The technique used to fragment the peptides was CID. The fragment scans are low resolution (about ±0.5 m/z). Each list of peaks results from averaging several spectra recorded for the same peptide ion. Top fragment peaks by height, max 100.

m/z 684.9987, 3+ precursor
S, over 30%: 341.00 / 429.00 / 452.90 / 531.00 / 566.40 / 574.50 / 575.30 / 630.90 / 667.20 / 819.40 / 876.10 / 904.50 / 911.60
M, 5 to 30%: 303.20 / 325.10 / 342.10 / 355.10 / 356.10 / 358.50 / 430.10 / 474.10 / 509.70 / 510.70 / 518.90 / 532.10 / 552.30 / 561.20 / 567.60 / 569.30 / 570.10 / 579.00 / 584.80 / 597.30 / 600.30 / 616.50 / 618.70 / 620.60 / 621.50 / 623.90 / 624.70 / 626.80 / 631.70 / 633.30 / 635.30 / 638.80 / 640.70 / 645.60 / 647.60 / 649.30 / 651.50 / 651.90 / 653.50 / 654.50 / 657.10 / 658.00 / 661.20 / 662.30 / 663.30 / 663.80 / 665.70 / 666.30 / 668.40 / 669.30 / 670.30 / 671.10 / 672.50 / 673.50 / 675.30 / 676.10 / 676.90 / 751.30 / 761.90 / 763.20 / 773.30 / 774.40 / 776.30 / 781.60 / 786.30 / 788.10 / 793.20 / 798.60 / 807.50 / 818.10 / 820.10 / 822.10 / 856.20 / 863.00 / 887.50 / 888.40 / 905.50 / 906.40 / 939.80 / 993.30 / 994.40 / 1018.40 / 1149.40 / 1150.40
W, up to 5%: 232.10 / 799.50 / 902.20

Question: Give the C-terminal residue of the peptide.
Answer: That is arginine (R).

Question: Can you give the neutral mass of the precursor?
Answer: 2051.974 Da, obtained as 3 × (m/z − 1.00728).

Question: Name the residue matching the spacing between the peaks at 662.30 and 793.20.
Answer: For a gap of 130.90, the match is methionine (M), with residue mass 131.04.

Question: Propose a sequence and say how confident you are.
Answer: CQALDMMISRPPGFSPFR
Posterior probability: 0.99

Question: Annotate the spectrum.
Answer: {"b2": 232.10, "b3": 303.20, "y8^2+": 452.90, "y9^2+ or b5": 531.00, "b10-H2O^2+": 566.40, "y10^2+": 574.50, "b10^2+": 575.30, "b11^2+": 623.90, "y11^2+": 630.90, "y5-H2O": 635.30, "b6": 662.30, "b12^2+": 672.50, "y13^2+": 761.90, "b7": 793.20, "y7": 807.50, "y14^2+": 819.40, "y15^2+": 876.10, "y8": 904.50, "y8 M+1": 905.50, "y16^2+": 911.60, "b17^2+": 939.80, "b9": 993.30, "b9 M+1": 994.40, "b10": 1149.40, "b10 M+1": 1150.40}

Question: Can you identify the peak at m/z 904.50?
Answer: m/z 904.50: y8, the last 8 residues (PPGFSPFR), charge 1+.

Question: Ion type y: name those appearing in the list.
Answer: y7, y8, y10, y11, y13, y14, y15 and y16.